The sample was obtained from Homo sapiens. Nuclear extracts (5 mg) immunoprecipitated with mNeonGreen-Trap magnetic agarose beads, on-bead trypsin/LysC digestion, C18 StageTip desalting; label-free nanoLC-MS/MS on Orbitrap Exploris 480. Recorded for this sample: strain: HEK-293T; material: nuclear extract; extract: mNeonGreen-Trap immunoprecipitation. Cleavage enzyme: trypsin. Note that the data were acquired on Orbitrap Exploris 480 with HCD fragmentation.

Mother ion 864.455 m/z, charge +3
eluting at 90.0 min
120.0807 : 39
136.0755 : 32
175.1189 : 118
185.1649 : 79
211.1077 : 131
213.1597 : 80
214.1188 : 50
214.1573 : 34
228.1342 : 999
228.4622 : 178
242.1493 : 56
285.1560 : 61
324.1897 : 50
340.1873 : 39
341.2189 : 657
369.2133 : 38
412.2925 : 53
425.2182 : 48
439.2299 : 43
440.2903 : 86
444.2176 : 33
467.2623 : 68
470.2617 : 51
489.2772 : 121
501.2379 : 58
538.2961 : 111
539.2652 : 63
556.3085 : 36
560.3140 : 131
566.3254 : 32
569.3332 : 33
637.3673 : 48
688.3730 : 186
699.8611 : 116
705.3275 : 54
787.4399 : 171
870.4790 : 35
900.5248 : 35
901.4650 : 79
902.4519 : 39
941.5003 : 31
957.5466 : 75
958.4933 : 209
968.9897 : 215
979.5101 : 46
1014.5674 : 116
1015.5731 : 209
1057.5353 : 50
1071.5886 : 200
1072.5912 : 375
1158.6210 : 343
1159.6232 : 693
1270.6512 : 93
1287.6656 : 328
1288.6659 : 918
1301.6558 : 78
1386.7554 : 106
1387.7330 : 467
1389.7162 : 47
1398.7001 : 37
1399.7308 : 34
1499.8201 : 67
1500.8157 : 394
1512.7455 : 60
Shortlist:
#1 AAAAATVVPPMVGGPPFVGPVGFGPGDR (99%)
Mods: none
Calculated monoisotopic mass: 2590.3366 Da
Explained intensity: 18%
Backbone bonds with an ion: 14 of 27
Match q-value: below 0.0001
Protein's organism: Homo sapiens
Precursor neutral mass: 2590.343 Da
Stretches of unproven order: A5-V7, P9-V12, V18-G19, P20-V21, G22-F23, P25-D27
Peak assignments: {"Imm-F": 120.0807, "y1": 175.1189, "b3": 214.1188, "b4": 285.1560, "b6-H2O": 439.2299, "y4": 444.2176, "y5": 501.2379, "b7-H2O": 538.2961, "b7": 556.3085, "b8-H2O": 637.3673, "y14++": 699.8611, "y7": 705.3275, "y9": 901.4650, "y20++": 968.9897, "y11": 1057.5353, "y13": 1301.6558, "b16": 1387.7330, "y14": 1398.7001, "y16": 1512.7455}